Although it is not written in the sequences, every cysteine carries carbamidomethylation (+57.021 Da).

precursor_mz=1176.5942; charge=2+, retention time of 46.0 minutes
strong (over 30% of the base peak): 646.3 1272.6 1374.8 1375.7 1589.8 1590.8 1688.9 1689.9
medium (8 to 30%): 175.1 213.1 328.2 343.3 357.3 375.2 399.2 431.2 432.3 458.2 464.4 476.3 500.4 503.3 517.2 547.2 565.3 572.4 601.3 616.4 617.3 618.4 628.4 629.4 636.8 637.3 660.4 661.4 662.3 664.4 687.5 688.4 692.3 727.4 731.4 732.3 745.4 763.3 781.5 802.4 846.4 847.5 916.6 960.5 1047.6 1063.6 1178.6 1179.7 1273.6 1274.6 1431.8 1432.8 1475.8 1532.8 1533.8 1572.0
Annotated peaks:
357.3 → y3-H2O
375.2 → y3
432.3 → y4
464.4 → b5
503.3 → y5
547.2 → b6-H2O
565.3 → b6
616.4 → y6
646.3 → b7-H2O
664.4 → b7
687.5 → y7
745.4 → b8-H2O
802.4 → y8 or b9-H2O
916.6 → y9
960.5 → b11-H2O
1047.6 → a12
1063.6 → y10
1178.6 → y11
1179.7 → y11 iso1
1374.8 → y13
1375.7 → y13 iso1
1475.8 → y14
1532.8 → y15 or b16-H2O
1589.8 → y16
1590.8 → y16 iso1
1688.9 → y17
1689.9 → y17 iso1
Top candidate: ATGFSTVVGGTPVDFNDALAGLDK
How sure: 0.99
Modified residues: none | Monoisotopic mass: 2351.1645 Da | Matched intensity: 56% | Bond coverage: 14 of 23 | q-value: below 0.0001 | Source protein: Glutamyl-tRNA reductase (hemA, A9A333) | Taxon: Nitrosopumilus maritimus | Measured neutral mass: 2351.174 Da | Residues whose order the peaks leave open: A1-S5, P12-V13, N16-D17, L22-K24

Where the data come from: Sample organism: Nitrosopumilus maritimus SCM1. Conditions of this sample: strain: SCM1; material: whole cells; medium: trace metal clean medium with 1 mM ammonia. The protease used was trypsin. Measured on Orbitrap Fusion. Expect fragment mass errors of up to 0.5 m/z.